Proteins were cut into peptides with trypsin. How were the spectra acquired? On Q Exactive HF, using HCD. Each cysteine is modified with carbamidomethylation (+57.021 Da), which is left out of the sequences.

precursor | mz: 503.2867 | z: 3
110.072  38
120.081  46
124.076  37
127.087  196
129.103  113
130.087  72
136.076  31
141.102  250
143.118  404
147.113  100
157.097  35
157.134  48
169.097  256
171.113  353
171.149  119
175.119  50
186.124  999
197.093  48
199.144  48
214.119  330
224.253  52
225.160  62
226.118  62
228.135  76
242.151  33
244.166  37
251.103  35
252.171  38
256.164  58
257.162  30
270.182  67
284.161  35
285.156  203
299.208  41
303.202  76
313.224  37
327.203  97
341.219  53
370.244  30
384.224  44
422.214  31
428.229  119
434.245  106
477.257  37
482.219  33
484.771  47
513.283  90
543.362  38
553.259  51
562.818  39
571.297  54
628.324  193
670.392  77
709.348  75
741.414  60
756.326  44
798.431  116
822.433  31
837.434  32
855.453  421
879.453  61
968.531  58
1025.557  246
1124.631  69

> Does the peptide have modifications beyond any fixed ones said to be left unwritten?
No, there is none to report.

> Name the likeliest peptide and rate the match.
NVAVVGLGGLGHMGVK
Probability: 0.99

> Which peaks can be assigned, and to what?
immonium H (110.072); y1-H2O (129.103); y1-NH3 (130.087); internal-VA-CO (143.118); y1 (147.113); internal-VG (157.097); internal-VA (171.113); internal-VV-CO (171.149); a2 (186.124); b2-NH3 (197.093); internal-VV (199.144); b2 (214.119); internal-GLG (228.135); internal-VVG (256.164); a3 (257.162); internal-VAV (270.182); b3 (285.156); y3 (303.202); internal-AVVG (327.203); internal-LGGL (341.219); b4 (384.224); y9++ (428.229); y4 (434.245); y10++ (484.771); y11++ (513.283); y12++ (562.818); y5 (571.297); y6 (628.324); y7 (741.414); y8 (798.431); y9 (855.453); y10 (968.531); y11 (1025.557); y12 (1124.631)

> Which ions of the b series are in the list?
b2, b3 and b4.

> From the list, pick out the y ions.
y1, y3, y4, y5, y6, y7, y8, y9, y10, y11 and y12.

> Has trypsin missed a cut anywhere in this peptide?
No missed sites.